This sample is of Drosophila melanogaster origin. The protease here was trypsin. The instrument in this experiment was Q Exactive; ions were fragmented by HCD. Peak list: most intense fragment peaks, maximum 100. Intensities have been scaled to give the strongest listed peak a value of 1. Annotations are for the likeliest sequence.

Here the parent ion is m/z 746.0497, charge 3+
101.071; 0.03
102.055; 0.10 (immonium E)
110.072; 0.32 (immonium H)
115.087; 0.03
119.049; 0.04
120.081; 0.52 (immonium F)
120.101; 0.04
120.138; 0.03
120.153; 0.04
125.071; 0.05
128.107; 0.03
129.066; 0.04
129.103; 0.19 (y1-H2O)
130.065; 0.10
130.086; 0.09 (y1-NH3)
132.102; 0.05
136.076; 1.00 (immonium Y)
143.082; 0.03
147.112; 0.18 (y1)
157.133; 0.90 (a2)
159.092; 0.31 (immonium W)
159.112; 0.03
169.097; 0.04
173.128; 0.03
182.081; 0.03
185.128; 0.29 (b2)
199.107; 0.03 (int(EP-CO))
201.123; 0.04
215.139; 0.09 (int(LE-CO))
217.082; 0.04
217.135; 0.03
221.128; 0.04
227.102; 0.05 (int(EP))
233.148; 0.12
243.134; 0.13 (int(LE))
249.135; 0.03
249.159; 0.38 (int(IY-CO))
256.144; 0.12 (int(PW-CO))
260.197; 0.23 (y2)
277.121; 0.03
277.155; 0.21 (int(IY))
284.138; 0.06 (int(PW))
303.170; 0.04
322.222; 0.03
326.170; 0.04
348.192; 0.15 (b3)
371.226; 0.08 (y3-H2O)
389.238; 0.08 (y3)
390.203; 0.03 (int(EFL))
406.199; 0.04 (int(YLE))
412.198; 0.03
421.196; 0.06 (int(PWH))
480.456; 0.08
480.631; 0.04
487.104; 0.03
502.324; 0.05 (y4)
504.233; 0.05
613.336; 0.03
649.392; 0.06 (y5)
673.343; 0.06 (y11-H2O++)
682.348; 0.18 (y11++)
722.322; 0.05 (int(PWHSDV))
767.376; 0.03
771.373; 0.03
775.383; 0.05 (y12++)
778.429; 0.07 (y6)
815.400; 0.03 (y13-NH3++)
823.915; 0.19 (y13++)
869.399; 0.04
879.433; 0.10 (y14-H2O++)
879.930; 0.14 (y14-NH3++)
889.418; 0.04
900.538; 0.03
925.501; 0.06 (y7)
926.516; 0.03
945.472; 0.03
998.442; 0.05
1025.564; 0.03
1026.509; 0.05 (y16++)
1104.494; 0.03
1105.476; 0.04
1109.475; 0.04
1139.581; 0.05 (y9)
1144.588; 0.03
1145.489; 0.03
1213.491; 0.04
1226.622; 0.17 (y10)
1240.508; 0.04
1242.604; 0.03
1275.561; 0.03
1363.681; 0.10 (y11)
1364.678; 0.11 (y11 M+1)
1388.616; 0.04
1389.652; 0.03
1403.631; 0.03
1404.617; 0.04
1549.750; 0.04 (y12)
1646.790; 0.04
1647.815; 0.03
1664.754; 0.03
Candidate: AIYLEPWHSDVFEFLELK
How sure: confident
Elemental formula: C109H154N22O29; Matched intensity: 77%; Bonds covered: 14 of 17; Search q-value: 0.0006; From protein: Ribonucleoside-diphosphate reductase large subunit (RnrL, P48591); Position in protein: 309-326; Taxon: Drosophila melanogaster; Peptide ends: one end was not made by the enzyme; Residues whose order the peaks leave open: A1-I2, L4-E5, D10-V11